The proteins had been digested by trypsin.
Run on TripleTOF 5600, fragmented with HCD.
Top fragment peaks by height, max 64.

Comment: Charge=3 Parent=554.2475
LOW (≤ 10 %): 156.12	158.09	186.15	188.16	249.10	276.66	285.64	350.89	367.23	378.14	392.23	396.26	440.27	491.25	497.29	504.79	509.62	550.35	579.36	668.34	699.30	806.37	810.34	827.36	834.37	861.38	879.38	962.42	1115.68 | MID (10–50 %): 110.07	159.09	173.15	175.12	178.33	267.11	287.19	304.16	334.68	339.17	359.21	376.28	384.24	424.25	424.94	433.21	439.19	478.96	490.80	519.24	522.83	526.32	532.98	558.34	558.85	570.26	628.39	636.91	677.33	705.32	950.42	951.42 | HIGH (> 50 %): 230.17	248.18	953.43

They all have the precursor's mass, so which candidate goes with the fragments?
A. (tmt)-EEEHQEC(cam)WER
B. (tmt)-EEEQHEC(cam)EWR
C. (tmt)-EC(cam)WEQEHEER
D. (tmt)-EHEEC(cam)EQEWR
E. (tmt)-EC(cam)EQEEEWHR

The answer is C.

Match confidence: very strong, 99%
Peaks accounted for: 175.12 (y1), 304.16 (y2), 433.21 (y3), 570.26 (y4), 285.64 (y4^2+), 699.30 (y5), 827.36 (y6), 359.21 (b1), 519.24 (b2), 705.32 (b3), 834.37 (b4), 962.42 (b5), 158.09 (y1-NH3), 810.34 (y6-NH3), 491.25 (a2), 677.33 (a3), 806.37 (a4), 110.07 (immonium H), 159.09 (immonium W), 230.17 (tag ion)